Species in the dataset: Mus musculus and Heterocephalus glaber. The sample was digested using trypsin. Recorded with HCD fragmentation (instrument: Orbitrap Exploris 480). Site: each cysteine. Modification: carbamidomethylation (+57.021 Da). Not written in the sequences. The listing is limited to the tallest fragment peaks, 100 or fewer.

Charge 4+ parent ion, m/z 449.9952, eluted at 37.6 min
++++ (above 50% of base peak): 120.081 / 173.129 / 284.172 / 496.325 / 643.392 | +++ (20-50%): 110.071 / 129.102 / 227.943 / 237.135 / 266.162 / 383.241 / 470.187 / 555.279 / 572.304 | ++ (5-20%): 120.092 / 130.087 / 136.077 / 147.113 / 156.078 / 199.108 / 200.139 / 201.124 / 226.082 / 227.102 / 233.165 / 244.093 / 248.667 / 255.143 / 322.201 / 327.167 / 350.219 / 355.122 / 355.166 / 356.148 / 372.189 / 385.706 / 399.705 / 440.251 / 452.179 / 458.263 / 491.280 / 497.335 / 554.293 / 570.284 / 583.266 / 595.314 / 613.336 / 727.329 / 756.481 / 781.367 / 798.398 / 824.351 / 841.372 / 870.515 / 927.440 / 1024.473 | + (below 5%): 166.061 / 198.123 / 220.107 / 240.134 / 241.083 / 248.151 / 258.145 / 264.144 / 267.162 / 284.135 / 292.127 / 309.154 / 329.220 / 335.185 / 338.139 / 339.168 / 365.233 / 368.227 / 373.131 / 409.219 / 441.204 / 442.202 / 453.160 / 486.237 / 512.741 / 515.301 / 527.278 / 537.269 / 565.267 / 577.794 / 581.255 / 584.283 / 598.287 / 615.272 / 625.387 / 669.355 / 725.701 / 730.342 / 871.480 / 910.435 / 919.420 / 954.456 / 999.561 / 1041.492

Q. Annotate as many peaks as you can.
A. y1 = 147.113 | y2 = 284.172 | y3 = 383.241 | y4 = 496.325 | y4++ = 248.667 | y5 = 643.392 | y5++ = 322.201 | y6 = 756.481 | y7 = 870.515 | y8 = 999.561 | y10++ = 613.336 | y10+++ = 409.219 | b2 = 201.124 | b3 = 329.220 | b4 = 458.263 | b5 = 572.304 | b6 = 669.355 | b6++ = 335.185 | b7 = 798.398 | b7++ = 399.705 | b8 = 927.440 | b9 = 1041.492 | b10++ = 577.794 | y1-H2O = 129.102 | y1-NH3 = 130.087 | y2-H2O = 266.162 | y3-H2O = 365.233 | y8-H2O++ = 491.280 | b4-H2O = 440.251 | b5-H2O = 554.293 | b5-NH3 = 555.279 | b7-NH3 = 781.367 | b9-NH3 = 1024.473 | b9-NH3++ = 512.741 | a2 = 173.129 | PE-CO internal = 199.108 | EN-H2O internal = 226.082 | PE internal = 227.102 | VH internal = 237.135 | KE-H2O internal = 240.134 | EN internal = 244.093 | KE internal = 258.145 | IVH internal = 350.219 | PEE internal = 356.148 | KEN internal = 372.189 | ENPE internal = 470.187 | PEENLF internal = 730.342 | imm(H) = 110.071 | imm(F) = 120.081

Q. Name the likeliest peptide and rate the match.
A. SLKENPEENLFIVHK
Probability: 0.99

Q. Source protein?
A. Ermin (Ermn, G5BQP2, Heterocephalus glaber), residues 78 to 92.